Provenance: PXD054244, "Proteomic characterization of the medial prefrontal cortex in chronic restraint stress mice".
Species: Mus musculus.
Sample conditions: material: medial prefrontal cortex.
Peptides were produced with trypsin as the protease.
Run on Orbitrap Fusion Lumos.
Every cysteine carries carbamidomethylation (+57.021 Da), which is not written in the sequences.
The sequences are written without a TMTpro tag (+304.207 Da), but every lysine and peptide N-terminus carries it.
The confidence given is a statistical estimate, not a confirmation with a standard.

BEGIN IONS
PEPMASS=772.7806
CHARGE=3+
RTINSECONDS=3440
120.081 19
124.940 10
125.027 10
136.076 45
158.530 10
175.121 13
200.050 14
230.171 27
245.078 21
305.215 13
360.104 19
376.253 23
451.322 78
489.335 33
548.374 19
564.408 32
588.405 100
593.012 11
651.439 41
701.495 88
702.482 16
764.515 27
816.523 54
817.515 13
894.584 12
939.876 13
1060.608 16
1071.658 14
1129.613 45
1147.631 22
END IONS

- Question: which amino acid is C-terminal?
  Lysine, symbol K.

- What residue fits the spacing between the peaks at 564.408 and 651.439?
  The peaks are 87.031 apart, matching serine (S) with residue mass 87.032.

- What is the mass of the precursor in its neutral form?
  Result 2315.320 Da; calc: (m/z − 1.00728) × 3.

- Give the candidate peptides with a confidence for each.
  ALVIDEDSLYELSLK
Match confidence: secure, 99%

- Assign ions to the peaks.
  136.076	immonium Y
245.078	int. DE
305.215	tag ion
360.104	int. DED
376.253	b1
451.322	y1
489.335	b2
564.408	y2
588.405	b3
651.439	y3
701.495	b4
764.515	y4
816.523	b5
1060.608	b7
1129.613	b8-H2O
1147.631	b8